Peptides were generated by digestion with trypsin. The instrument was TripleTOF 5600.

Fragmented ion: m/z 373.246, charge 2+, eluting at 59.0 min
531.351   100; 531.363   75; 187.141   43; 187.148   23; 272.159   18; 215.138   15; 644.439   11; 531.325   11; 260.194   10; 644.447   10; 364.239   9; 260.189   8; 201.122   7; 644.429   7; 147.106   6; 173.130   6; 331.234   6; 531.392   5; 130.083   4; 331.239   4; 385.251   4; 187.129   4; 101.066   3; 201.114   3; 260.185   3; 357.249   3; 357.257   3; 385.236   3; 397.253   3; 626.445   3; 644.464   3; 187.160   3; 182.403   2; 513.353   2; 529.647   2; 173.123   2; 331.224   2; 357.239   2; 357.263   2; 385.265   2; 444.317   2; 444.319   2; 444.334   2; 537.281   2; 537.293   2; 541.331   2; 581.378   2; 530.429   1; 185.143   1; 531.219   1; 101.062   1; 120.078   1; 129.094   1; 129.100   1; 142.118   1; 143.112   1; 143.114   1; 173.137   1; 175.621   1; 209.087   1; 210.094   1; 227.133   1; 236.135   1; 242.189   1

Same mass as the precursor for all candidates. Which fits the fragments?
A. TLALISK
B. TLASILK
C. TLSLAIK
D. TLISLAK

C = TLSLAIK.

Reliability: 0.98
Interpreted peaks:
ion	m/z
y5	531.351
a2	187.141
internal SLA	272.159
b2	215.138
y6	644.439
y2	260.194
p-H2O^2	364.239
internal LS	201.122
internal LS-CO	173.130
y3	331.234
y4	444.319
y2-H2O	242.189